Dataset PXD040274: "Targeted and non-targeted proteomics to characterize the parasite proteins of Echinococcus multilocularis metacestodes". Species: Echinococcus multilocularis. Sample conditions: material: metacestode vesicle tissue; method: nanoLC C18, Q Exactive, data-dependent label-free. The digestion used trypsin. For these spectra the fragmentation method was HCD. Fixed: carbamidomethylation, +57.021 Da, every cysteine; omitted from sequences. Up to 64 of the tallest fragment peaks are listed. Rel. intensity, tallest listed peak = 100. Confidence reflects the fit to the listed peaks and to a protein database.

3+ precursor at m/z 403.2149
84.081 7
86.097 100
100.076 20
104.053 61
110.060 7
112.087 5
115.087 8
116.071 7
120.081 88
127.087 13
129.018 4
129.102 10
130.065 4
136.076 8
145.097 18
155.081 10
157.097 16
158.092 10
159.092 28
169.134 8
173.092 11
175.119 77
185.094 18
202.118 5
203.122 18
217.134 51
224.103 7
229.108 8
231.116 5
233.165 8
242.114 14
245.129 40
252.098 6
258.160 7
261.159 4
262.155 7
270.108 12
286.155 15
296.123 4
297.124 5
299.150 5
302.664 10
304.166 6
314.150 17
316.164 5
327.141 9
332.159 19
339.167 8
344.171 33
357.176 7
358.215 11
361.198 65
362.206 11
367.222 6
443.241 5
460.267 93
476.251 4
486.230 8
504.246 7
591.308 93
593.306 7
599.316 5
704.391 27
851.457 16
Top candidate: ATSPFLMVWR (99%)
PTMs: none
Monoisotopic mass: 1206.6219 Da
Error: +0.8 ppm
Intensity explained: 83%
Backbone bonds with an ion: 7 of 9
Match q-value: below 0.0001
Precursor neutral mass: 1206.623 Da
Peak identities:
84.081 7 unknown
86.097 100 imm L/I
100.076 20 unknown
104.053 61 imm M
110.060 7 unknown
112.087 5 imm R-NH3
115.087 8 unknown
116.071 7 unknown
120.081 88 imm F
127.087 13 unknown
129.018 4 unknown
129.102 10 unknown
130.065 4 unknown
136.076 8 unknown
145.097 18 a2
155.081 10 b2-H2O
157.097 16 int SP-CO
158.092 10 y1-NH3
159.092 28 imm W
169.134 8 unknown
173.092 11 b2
175.119 77 y1
185.094 18 int SP
202.118 5 unknown
203.122 18 int MV-CO
217.134 51 int PF-CO
224.103 7 unknown
229.108 8 unknown
231.116 5 int MV
233.165 8 int FL-CO
242.114 14 b3-H2O
245.129 40 int PF
252.098 6 unknown
258.160 7 int VW-CO
261.159 4 int FL
262.155 7 unknown
270.108 12 unknown
286.155 15 int VW
296.123 4 unknown
297.124 5 unknown
299.150 5 unknown
302.664 10 unknown
304.166 6 unknown
314.150 17 int SPF-H2O
316.164 5 unknown
327.141 9 unknown
332.159 19 int SPF
339.167 8 b4-H2O
344.171 33 y2-NH3
357.176 7 b4
358.215 11 int PFL
361.198 65 y2
362.206 11 unknown
367.222 6 unknown
443.241 5 y3-NH3
460.267 93 y3
476.251 4 a5
486.230 8 b5-H2O
504.246 7 b5
591.308 93 y4
593.306 7 unknown
599.316 5 b6-H2O
704.391 27 y5
851.457 16 y6